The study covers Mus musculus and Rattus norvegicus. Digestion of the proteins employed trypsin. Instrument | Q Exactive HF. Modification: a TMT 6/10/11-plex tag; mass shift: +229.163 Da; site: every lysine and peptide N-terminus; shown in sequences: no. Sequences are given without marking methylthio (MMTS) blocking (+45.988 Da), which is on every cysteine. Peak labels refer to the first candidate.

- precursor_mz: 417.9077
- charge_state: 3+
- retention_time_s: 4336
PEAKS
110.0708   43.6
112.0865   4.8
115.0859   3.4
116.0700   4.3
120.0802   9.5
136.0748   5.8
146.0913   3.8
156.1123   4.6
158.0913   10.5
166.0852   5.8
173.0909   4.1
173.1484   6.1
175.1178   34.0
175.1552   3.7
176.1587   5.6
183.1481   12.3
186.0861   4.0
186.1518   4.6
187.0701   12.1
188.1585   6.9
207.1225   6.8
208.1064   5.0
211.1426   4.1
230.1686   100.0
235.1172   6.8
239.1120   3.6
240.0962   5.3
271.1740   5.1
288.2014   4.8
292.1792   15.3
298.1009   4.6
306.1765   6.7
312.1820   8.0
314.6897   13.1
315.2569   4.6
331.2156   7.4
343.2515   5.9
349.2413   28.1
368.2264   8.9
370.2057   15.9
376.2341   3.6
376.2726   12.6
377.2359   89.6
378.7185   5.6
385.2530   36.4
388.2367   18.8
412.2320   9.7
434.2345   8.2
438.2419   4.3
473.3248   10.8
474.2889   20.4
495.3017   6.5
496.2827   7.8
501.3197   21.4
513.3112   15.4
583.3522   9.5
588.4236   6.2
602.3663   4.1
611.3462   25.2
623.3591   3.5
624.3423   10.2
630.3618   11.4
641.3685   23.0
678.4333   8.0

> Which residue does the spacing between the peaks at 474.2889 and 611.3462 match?
Taking the difference yields 137.0573, in agreement with histidine (H), residue mass 137.0589.

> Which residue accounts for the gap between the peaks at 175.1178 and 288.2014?
Spacing 113.0836 -> leucine or isoleucine (L/I), residue mass 113.0841.

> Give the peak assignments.
175.1178 -> y1 +R, 288.2014 -> y2 +L, 385.2530 -> y3 +P, 513.3112 -> y4 +Q, 641.3685 -> y5 +Q, 438.2419 -> y7++ +PH, 377.2359 -> b1 +F, 474.2889 -> b2 +P, 611.3462 -> b3 +H, 306.1765 -> b3++, 370.2057 -> b4++ +Q, 434.2345 -> b5++ +Q, 158.0913 -> y1-NH3, 271.1740 -> y2-NH3, 368.2264 -> y3-NH3, 495.3017 -> y4-H2O, 496.2827 -> y4-NH3, 624.3423 -> y5-NH3, 349.2413 -> a1, 583.3522 -> a3, 412.2320 -> parent-NH3+++, 183.1481 -> int. PL-CO, 207.1225 -> int. PH-CO, 211.1426 -> int. PL, 235.1172 -> int. PH, 110.0708 -> immonium H, 112.0865 -> immonium R-NH3, 120.0802 -> immonium F, 230.1686 -> cleaved tag

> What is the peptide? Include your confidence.
FPHQQPLR, almost certain, 99%

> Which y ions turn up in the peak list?
y1, y2, y3, y4, y5 and y7.

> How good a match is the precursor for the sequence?
The theoretical value, m/z 417.9102, yields a relative error of -5.9 ppm.